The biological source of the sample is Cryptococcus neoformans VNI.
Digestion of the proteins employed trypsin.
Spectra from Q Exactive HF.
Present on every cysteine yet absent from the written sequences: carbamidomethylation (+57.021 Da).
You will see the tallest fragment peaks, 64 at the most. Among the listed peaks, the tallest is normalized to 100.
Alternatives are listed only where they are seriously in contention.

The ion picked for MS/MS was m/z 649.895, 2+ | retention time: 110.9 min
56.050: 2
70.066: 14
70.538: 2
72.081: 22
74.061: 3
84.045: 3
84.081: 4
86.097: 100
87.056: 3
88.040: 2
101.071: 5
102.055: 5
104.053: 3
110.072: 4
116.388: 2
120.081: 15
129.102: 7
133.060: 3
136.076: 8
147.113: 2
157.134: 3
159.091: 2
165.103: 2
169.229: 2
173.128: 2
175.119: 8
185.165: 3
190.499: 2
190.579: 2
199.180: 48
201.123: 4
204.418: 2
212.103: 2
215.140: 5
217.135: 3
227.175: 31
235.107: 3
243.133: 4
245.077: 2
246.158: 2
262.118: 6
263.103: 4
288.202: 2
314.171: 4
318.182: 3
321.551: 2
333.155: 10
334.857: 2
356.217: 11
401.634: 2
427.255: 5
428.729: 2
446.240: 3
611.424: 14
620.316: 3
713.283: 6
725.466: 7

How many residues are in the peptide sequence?
Number of residues: 11.

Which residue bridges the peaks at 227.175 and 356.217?
The residue matching the gap of 129.042 is glutamate (E), residue mass 129.043.

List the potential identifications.
1) IIEAFNPILLR [99%]

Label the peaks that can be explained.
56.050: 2 [unknown]
70.066: 14 [imm. P]
70.538: 2 [unknown]
72.081: 22 [unknown]
74.061: 3 [unknown]
84.045: 3 [imm. E-H2O]
84.081: 4 [unknown]
86.097: 100 [imm. L/I]
87.056: 3 [imm. N]
88.040: 2 [unknown]
101.071: 5 [unknown]
102.055: 5 [imm. E]
104.053: 3 [unknown]
110.072: 4 [unknown]
116.388: 2 [unknown]
120.081: 15 [imm. F]
129.102: 7 [unknown]
133.060: 3 [unknown]
136.076: 8 [unknown]
147.113: 2 [unknown]
157.134: 3 [unknown]
159.091: 2 [unknown]
165.103: 2 [unknown]
169.229: 2 [unknown]
173.128: 2 [unknown]
175.119: 8 [y1]
185.165: 3 [unknown]
190.499: 2 [unknown]
190.579: 2 [unknown]
199.180: 48 [a2]
201.123: 4 [unknown]
204.418: 2 [unknown]
212.103: 2 [internal-NP]
215.140: 5 [internal-IE-CO]
217.135: 3 [unknown]
227.175: 31 [b2]
235.107: 3 [unknown]
243.133: 4 [internal-IE]
245.077: 2 [unknown]
246.158: 2 [unknown]
262.118: 6 [internal-FN]
263.103: 4 [unknown]
288.202: 2 [y2]
314.171: 4 [internal-IEA]
318.182: 3 [unknown]
321.551: 2 [unknown]
333.155: 10 [internal-AFN]
334.857: 2 [unknown]
356.217: 11 [b3]
401.634: 2 [unknown]
427.255: 5 [b4]
428.729: 2 [unknown]
446.240: 3 [unknown]
611.424: 14 [y5]
620.316: 3 [unknown]
713.283: 6 [unknown]
725.466: 7 [y6]

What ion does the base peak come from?
The ion observed at m/z 86.097 is imm. L/I. It represents the immonium ion of leucine or isoleucine.